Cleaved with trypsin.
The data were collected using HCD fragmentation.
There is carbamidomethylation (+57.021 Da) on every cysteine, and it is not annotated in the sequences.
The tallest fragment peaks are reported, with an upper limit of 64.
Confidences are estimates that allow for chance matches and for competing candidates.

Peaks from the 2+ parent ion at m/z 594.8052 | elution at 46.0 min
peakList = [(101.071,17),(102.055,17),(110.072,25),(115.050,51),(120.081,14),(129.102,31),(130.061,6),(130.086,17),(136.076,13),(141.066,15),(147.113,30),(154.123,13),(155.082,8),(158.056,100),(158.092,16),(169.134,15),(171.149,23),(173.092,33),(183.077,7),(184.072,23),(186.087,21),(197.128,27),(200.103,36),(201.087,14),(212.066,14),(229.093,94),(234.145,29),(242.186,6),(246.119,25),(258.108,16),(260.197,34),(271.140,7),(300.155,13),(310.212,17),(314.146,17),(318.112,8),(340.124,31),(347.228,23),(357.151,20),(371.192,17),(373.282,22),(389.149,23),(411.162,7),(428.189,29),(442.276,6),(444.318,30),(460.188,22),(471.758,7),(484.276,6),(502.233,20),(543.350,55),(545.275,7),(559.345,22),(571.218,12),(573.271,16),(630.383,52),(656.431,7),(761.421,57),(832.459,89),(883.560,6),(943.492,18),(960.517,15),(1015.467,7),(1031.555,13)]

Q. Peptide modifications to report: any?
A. Yes, the peptide has carbamylation on the N-terminus.

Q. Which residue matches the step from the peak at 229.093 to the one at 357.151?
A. For a gap of 128.058, the match is glutamine (Q), with residue mass 128.059.

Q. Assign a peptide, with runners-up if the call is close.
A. [+43.0058]-NAQAMADALLK
Confidence in the match: 85%
Other contenders: none in contention

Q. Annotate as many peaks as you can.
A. 101.071 Q immonium, 129.102 y1-H2O, 130.061 a1, 130.086 y1-NH3, 147.113 y1, 158.056 b1, 200.103 int(AQ), 212.066 b2-NH3, 229.093 b2, 242.186 y2-H2O, 258.108 int(ADA), 260.197 y2, 271.140 int(AQA), 300.155 int(DAL), 318.112 int(MAD), 340.124 b3-NH3, 357.151 b3, 371.192 int(ADAL), 373.282 y3, 389.149 int(AMAD), 411.162 b4-NH3, 428.189 b4, 444.318 y4, 471.758 y9-H2O²⁺, 559.345 y5, 630.383 y6, 761.421 y7, 832.459 y8, 943.492 y9-NH3, 960.517 y9, 1031.555 y10

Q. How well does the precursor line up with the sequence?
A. m/z (calc) = 594.8057; error = -0.8 ppm.

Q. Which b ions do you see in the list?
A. b1, b2, b3 and b4.

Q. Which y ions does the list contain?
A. y1, y2, y3, y4, y5, y6, y7, y8, y9 and y10.

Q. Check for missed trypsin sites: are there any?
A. No site was missed.